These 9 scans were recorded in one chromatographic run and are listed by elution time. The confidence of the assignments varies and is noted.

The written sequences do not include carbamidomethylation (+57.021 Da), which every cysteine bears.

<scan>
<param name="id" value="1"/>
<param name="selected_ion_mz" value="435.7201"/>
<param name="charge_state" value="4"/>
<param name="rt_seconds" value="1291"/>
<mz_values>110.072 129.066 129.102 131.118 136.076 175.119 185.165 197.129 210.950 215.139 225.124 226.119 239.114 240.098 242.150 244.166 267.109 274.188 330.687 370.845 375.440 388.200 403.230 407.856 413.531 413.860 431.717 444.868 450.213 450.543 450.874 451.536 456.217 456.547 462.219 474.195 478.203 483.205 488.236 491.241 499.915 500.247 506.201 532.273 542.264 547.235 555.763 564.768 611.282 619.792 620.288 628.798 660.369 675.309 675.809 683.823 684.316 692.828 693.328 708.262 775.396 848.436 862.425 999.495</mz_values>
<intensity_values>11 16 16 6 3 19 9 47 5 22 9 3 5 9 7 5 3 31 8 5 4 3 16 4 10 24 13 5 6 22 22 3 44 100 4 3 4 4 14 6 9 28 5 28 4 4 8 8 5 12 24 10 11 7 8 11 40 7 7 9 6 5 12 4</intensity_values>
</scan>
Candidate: EIIQQEHSDKEEVR
P(correct): 99%
Molecular formula: C72H118N22O28
Precursor mass error: +1.6 ppm
Bond coverage: 12 of 13
Peak assignments: 110.072 is H immonium, 175.119 is y1, 215.139 is a2, 225.124 is b2-H2O, 239.114 is internal EH-CO, 242.150 is internal IQ, 267.109 is internal EH, 274.188 is y2, 330.687 is y5^2, 388.200 is y6^2, 403.230 is y3, 431.717 is y7^2, 462.219 is y11^3, 491.241 is y8-H2O^2, 499.915 is y12^3, 500.247 is y8^2, 532.273 is y4, 555.763 is y9-H2O^2, 564.768 is y9^2, 619.792 is y10-H2O^2, 620.288 is y10-NH3^2, 628.798 is y10^2, 660.369 is y5, 683.823 is y11-H2O^2, 684.316 is y11-NH3^2, 692.828 is y11^2, 693.328 is y11^2 13C, 775.396 is y6, 862.425 is y7, 999.495 is y8

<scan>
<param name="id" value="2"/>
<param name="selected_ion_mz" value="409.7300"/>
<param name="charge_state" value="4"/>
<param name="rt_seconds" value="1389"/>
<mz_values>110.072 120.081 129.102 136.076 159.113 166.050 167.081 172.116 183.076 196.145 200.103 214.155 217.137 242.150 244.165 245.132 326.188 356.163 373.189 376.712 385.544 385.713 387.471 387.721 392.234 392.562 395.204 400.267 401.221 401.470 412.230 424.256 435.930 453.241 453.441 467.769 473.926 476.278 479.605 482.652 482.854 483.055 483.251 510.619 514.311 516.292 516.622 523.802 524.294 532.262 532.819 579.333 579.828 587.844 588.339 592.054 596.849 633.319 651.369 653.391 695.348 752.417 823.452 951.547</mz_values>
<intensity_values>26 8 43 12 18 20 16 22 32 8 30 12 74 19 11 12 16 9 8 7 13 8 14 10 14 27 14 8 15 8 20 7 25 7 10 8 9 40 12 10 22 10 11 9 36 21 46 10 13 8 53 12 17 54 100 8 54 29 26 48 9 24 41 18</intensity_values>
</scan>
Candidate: AQMIQIKKATHNRP
P(correct): 85%
Molecular formula: C70H122N24O19S
Precursor mass error: -7.9 ppm
Bond coverage: 6 of 13
Peak assignments: 110.072 is H immonium, 183.076 is b2-NH3, 200.103 is b2, 214.155 is internal IQ-CO, 217.137 is internal MI-CO, 242.150 is internal IQ, 245.132 is internal MI, 373.189 is internal QMI, 412.230 is y7^2, 435.930 is y11^3, 467.769 is y8-NH3^2, 476.278 is y8^2, 479.605 is y12^3, 532.819 is y9^2, 587.844 is y10-H2O^2, 588.339 is y10-NH3^2, 596.849 is y10^2, 653.391 is y11^2, 752.417 is b13-NH3^2, 823.452 is y7, 951.547 is y8

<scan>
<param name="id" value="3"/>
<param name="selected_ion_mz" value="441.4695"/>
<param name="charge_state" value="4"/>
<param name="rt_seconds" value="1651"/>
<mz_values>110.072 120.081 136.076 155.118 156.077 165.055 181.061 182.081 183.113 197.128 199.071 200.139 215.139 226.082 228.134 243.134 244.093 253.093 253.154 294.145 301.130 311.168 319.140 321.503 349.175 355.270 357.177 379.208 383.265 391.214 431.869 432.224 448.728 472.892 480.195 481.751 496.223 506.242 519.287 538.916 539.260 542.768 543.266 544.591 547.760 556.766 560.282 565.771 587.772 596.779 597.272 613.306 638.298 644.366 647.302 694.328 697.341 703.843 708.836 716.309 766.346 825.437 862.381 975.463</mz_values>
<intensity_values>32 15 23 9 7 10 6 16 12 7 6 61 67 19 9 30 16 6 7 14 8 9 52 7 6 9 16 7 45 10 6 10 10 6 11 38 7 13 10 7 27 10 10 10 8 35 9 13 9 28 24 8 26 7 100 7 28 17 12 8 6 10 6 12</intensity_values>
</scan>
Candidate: LENITDDHKHQIHY
P(correct): 99%
Molecular formula: C77H115N23O25
Precursor mass error: +3.1 ppm
Bond coverage: 12 of 13
Peak assignments: 110.072 is H immonium, 136.076 is Y immonium, 182.081 is y1, 200.139 is internal NI-CO, 215.139 is a2, 226.082 is internal EN-H2O, 228.134 is internal NI, 243.134 is b2, 244.093 is internal EN, 253.093 is internal DH, 301.130 is y2-H2O, 319.140 is y2, 321.503 is y7^3, 349.175 is y5^2, 357.177 is b3, 379.208 is internal HQI, 431.869 is y10^3, 432.224 is y3, 481.751 is y7^2, 539.260 is y8^2, 560.282 is y4, 587.772 is y9-H2O^2, 596.779 is y9^2, 638.298 is y10-H2O^2, 647.302 is y10^2, 697.341 is y5, 703.843 is y11^2, 825.437 is y6

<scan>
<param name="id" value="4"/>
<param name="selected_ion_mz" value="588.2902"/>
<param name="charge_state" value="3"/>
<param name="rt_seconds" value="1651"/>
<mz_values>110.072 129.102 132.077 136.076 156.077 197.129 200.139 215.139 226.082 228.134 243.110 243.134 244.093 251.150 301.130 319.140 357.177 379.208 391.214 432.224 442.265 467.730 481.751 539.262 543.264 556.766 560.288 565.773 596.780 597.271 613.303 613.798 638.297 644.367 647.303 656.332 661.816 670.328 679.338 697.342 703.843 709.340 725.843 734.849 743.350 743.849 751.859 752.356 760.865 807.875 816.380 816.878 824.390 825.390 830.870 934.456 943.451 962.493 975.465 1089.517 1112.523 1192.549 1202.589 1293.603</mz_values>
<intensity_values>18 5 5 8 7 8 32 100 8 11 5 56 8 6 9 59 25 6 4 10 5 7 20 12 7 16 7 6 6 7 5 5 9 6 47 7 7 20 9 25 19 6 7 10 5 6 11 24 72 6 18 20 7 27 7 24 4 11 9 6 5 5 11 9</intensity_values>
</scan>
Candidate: LENITDDHKHQIHY
P(correct): 99%
Molecular formula: C77H115N23O25
Precursor mass error: +3.0 ppm
Bond coverage: 11 of 13
Peak assignments: 110.072 is H immonium, 136.076 is Y immonium, 200.139 is internal NI-CO, 215.139 is a2, 226.082 is internal EN-H2O, 228.134 is internal NI, 243.134 is b2, 244.093 is internal EN, 251.150 is internal IH, 301.130 is y2-H2O, 319.140 is y2, 357.177 is b3, 379.208 is internal HQI, 432.224 is y3, 481.751 is y7^2, 539.262 is y8^2, 560.288 is y4, 596.780 is y9^2, 638.297 is y10-H2O^2, 647.303 is y10^2, 697.342 is y5, 703.843 is y11^2, 751.859 is y12-H2O^2, 752.356 is y12-NH3^2, 760.865 is y12^2, 816.380 is y13-H2O^2, 816.878 is y13-NH3^2, 825.390 is y13^2, 962.493 is y7, 1192.549 is y9, 1293.603 is y10

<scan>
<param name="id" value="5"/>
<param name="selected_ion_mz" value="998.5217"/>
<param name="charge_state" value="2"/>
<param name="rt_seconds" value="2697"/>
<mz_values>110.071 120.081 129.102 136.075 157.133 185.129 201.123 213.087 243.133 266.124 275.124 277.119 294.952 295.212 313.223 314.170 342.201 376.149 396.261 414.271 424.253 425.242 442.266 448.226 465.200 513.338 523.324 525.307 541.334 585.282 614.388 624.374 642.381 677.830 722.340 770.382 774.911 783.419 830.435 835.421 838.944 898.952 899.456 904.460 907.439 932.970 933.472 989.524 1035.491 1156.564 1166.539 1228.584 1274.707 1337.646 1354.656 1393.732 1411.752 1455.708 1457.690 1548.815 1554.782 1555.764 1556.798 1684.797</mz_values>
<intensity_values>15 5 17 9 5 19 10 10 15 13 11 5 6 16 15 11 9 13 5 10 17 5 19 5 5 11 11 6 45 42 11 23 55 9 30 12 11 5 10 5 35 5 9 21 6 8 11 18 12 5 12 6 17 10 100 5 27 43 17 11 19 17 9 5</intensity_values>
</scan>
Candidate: KALEVTPTSSFLHHQMGL
P(correct): 99%
Molecular formula: C89H142N24O26S
Precursor mass error: +2.0 ppm
Bond coverage: 13 of 17
Peak assignments: 110.071 is H immonium, 120.081 is F immonium, 157.133 is internal AL-CO, 185.129 is internal AL, 201.123 is internal VT, 243.133 is internal LE, 266.124 is internal HQ, 275.124 is internal HH, 295.212 is b3-H2O, 313.223 is b3, 314.170 is internal ALE, 342.201 is internal LEV, 414.271 is a4, 424.253 is b4-H2O, 425.242 is b4-NH3, 442.266 is b4, 448.226 is y4, 513.338 is a5, 523.324 is b5-H2O, 541.334 is b5, 585.282 is y5, 614.388 is a6, 624.374 is b6-H2O, 642.381 is b6, 677.830 is y12^2, 722.340 is y6, 774.911 is b14^2, 830.435 is b15-NH3^2, 835.421 is y7, 838.944 is b15^2, 898.952 is y16^2, 899.456 is y16^2 13C, 904.460 is b16^2, 932.970 is b17^2, 933.472 is b17^2 13C, 989.524 is precursor-H2O^2, 1156.564 is y10, 1274.707 is b12, 1354.656 is y12, 1411.752 is b13, 1455.708 is y13, 1548.815 is b14, 1554.782 is y14

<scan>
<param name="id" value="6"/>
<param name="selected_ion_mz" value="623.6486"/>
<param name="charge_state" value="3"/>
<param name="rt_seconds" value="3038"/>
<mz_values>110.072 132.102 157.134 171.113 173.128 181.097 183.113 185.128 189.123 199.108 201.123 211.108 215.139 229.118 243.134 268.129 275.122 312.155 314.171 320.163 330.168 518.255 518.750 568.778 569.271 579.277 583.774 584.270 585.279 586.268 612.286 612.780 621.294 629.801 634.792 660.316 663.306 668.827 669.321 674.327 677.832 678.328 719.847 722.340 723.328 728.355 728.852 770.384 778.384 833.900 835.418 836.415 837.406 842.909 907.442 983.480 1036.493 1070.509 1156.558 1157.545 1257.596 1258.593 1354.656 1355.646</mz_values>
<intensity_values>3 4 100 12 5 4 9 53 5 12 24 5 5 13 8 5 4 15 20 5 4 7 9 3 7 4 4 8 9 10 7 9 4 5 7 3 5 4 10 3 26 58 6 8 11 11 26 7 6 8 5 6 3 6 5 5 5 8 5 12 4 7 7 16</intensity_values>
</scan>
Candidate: ALEVTPTSSFLHHQ(+0.98)MGL
P(correct): 99%
Molecular formula: C83H129N21O26S
Precursor mass error: +5.4 ppm
Bond coverage: 14 of 16
Peak assignments: 110.072 is H immonium, 132.102 is y1, 157.134 is a2, 171.113 is y2-H2O, 173.128 is internal VT-CO, 181.097 is internal TP-H2O, 183.113 is internal VT-H2O, 185.128 is b2, 189.123 is y2, 199.108 is internal TP, 201.123 is internal VT, 211.108 is internal EV-H2O, 215.139 is internal LE-CO, 229.118 is internal EV, 243.134 is internal LE, 312.155 is internal EVT-H2O, 314.171 is b3, 320.163 is y3, 330.168 is internal EVT, 579.277 is y10^2, 586.268 is y5, 621.294 is y11-NH3^2, 629.801 is y11^2, 669.321 is y12-H2O^2, 678.328 is y12^2, 719.847 is y13-H2O^2, 723.328 is y6, 728.852 is y13^2, 778.384 is y14^2, 833.900 is y15-H2O^2, 836.415 is y7, 842.909 is y15^2, 983.480 is y8, 1070.509 is y9, 1157.545 is y10, 1258.593 is y11, 1355.646 is y12

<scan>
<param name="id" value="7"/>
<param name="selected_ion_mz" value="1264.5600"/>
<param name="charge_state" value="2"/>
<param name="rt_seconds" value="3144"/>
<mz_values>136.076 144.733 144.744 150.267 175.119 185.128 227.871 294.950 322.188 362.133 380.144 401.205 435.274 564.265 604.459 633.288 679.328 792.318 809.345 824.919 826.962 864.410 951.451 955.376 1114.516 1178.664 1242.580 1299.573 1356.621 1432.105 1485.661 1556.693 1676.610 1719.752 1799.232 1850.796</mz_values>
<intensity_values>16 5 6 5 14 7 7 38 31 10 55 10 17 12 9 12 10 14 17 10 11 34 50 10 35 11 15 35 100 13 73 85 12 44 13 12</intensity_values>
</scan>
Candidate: YTDLANMYAEGGQYSNAEDIFR
P(correct): 99%
Molecular formula: C110H158N28O39S
Precursor mass error: +3.7 ppm
Bond coverage: 16 of 21
Peak assignments: 136.076 is Y immonium, 175.119 is y1, 185.128 is internal LA, 322.188 is y2, 362.133 is b3-H2O, 380.144 is b3, 401.205 is internal TDLA, 435.274 is y3, 564.265 is b5, 679.328 is y5, 792.318 is b7-NH3, 809.345 is b7, 864.410 is y7, 951.451 is y8, 955.376 is b8-NH3, 1114.516 is y9, 1242.580 is y10, 1299.573 is y11, 1356.621 is y12, 1485.661 is y13, 1556.693 is y14, 1719.752 is y15, 1850.796 is y16

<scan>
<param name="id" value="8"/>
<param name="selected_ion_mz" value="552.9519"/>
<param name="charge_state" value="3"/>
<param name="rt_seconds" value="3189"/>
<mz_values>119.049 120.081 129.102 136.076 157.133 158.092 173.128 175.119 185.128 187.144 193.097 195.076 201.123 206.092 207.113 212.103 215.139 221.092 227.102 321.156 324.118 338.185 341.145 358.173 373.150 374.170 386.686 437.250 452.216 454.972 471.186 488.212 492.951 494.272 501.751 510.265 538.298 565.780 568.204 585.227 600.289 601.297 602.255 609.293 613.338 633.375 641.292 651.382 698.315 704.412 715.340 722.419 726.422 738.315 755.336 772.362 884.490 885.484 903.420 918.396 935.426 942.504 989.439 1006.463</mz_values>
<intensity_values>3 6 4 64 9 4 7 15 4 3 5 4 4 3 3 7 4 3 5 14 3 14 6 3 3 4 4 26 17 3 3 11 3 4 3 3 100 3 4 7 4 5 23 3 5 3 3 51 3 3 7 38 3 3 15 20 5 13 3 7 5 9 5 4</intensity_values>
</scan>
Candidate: NPEFNIGYAITVYR
P(correct): 99%
Molecular formula: C77H113N19O22
Precursor mass error: +1.9 ppm
Bond coverage: 12 of 13
Peak assignments: 120.081 is F immonium, 136.076 is Y immonium, 157.133 is internal AI-CO, 158.092 is y1-NH3, 173.128 is internal TV-CO, 175.119 is y1, 185.128 is internal AI, 187.144 is internal IT-CO, 193.097 is internal GY-CO, 195.076 is b2-NH3, 201.123 is internal TV, 212.103 is b2, 215.139 is internal IT, 221.092 is internal GY, 227.102 is internal PE, 321.156 is y2-NH3, 324.118 is b3-NH3, 338.185 is y2, 341.145 is b3, 374.170 is internal PEF, 437.250 is y3, 471.186 is b4-NH3, 488.212 is b4, 538.298 is y4, 585.227 is b5-NH3, 601.297 is internal PEFNI, 602.255 is b5, 633.375 is y5-H2O, 651.382 is y5, 698.315 is b6-NH3, 704.412 is y6-H2O, 715.340 is b6, 722.419 is y6, 755.336 is b7-NH3, 772.362 is b7, 885.484 is y7, 918.396 is b8-NH3, 935.426 is b8, 942.504 is y8, 989.439 is b9-NH3, 1006.463 is b9

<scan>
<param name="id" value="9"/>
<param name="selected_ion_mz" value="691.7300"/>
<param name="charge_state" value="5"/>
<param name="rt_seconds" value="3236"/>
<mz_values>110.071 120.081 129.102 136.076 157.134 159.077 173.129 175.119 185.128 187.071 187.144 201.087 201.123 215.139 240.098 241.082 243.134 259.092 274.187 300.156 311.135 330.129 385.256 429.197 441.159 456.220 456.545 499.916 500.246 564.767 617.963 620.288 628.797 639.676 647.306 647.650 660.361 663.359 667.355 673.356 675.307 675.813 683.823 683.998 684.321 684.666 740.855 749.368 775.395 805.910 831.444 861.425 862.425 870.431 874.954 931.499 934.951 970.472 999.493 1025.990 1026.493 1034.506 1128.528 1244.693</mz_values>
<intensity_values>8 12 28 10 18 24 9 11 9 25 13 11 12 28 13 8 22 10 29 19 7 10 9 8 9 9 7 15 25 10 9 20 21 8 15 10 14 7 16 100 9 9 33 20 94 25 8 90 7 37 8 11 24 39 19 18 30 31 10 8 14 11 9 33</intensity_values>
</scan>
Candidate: KGQN(+0.98)KDALECLEQAEEIIQQEHSDKEEVR
P(correct): 35%
Other contenders: KGQNKDALECLEQAEEIIQQEHSDKEEVR via the M+1 peak (confidence 25%); KGQ(+0.98)NKDALECLEQAEEIIQQEHSDKEEVR (confidence 25%)
Peak assignments under the best match: 110.071 is H immonium, 157.134 is internal AL-CO, 159.077 is internal DA-CO, 175.119 is y1, 185.128 is internal AL, 187.071 is internal DA, 201.087 is internal AE, 215.139 is internal LE-CO, 241.082 is internal EE-H2O, 243.134 is internal LE, 259.092 is internal EE, 274.187 is y2, 300.156 is internal DAL, 330.129 is internal AEE, 429.197 is internal DALE, 499.916 is y12^3, 500.246 is y8^2, 564.767 is y9^2, 620.288 is y10-NH3^2, 628.797 is y10^2, 660.361 is y5, 683.823 is y11-H2O^2, 740.855 is y12-NH3^2, 749.368 is y12^2, 775.395 is y6, 805.910 is y13^2, 861.425 is y14-H2O^2, 862.425 is y7, 870.431 is y14^2, 934.951 is y15^2, 970.472 is y16^2, 999.493 is y8, 1025.990 is y17-NH3^2, 1026.493 is y17-NH3^2 13C, 1034.506 is y17^2, 1128.528 is y9

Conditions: Species sampled: Homo sapiens. The data were collected using HCD fragmentation.